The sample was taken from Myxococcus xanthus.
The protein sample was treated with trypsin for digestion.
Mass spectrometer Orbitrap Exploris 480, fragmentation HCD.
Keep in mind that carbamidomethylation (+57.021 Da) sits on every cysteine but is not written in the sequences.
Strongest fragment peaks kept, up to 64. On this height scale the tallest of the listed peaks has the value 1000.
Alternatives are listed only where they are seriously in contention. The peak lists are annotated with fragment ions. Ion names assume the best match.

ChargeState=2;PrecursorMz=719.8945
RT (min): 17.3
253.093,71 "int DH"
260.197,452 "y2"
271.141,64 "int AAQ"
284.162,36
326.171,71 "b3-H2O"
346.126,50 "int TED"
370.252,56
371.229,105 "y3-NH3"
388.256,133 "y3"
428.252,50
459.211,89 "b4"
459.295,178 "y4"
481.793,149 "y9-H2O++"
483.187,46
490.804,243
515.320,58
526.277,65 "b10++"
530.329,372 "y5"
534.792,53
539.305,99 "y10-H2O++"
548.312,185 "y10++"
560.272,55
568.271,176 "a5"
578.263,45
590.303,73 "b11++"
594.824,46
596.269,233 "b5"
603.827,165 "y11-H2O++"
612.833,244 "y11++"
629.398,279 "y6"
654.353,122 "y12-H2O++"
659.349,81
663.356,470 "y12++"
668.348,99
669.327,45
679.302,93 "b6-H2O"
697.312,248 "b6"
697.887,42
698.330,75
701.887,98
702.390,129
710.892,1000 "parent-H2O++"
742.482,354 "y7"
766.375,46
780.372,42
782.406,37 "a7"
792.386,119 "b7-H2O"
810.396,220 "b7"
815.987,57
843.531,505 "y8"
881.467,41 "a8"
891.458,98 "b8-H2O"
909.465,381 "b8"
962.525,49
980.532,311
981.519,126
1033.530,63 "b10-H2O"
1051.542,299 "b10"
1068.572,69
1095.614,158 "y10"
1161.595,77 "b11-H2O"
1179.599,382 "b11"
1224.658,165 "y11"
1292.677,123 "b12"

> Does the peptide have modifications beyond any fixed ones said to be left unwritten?
No modifications to list.

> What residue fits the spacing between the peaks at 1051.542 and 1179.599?
Gap of 128.057 observed, consistent with residue mass 128.059 for glutamine (Q).

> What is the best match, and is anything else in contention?
LTEDHTLVAAQLK, 0.90

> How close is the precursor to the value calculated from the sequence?
The calculated m/z comes out at 719.8986, for an error of -5.8 ppm.

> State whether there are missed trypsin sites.
It has none.

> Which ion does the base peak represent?
The peak at m/z 710.892 is assigned to parent-H2O++, which represents the whole peptide after loss of water.

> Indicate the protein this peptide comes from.
Protein phosphatase (BHS09_21690, A0AAE6G1P6), residues 148 to 160; the same sequence is also encoded elsewhere (other genes: 1).